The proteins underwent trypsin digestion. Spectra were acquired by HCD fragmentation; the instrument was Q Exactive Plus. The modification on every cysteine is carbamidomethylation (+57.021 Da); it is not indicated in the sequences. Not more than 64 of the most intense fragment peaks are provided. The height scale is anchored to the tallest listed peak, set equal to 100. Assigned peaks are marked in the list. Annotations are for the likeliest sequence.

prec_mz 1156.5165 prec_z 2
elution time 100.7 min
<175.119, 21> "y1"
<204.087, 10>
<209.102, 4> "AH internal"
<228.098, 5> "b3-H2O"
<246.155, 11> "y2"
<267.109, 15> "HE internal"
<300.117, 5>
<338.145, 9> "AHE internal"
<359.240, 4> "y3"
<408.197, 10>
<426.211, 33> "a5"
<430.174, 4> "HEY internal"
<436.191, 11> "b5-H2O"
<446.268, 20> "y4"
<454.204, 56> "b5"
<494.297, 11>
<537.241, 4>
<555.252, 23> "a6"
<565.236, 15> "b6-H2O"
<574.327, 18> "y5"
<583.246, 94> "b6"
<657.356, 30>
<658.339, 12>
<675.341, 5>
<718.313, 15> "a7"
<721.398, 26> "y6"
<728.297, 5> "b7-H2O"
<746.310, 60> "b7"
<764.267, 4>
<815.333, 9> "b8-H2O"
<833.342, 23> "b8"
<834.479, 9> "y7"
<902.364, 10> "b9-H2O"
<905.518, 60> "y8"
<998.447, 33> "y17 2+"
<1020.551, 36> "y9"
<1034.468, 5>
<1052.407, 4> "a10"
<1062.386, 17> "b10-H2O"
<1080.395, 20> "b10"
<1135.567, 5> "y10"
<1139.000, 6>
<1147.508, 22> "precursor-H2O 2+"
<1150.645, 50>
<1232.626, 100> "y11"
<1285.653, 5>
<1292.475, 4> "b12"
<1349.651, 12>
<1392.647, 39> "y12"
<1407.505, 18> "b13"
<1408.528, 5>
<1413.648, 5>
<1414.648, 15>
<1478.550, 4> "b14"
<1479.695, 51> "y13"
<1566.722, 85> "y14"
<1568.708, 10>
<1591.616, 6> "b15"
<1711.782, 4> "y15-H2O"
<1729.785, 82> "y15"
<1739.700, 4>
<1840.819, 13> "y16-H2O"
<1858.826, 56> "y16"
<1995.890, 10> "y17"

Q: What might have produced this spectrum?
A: SGTAHEYSSCPDDAIFQSLAR
Reliability: firm

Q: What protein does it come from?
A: Carboxypeptidase E (Cpe, Q00493), residues 263 to 283.

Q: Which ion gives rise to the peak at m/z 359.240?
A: m/z 359.240: y3, the last 3 residues (LAR), charge 1+.

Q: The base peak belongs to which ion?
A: m/z 1232.626 = y11; the last 11 residues (PDDAIFQSLAR), charge 1+.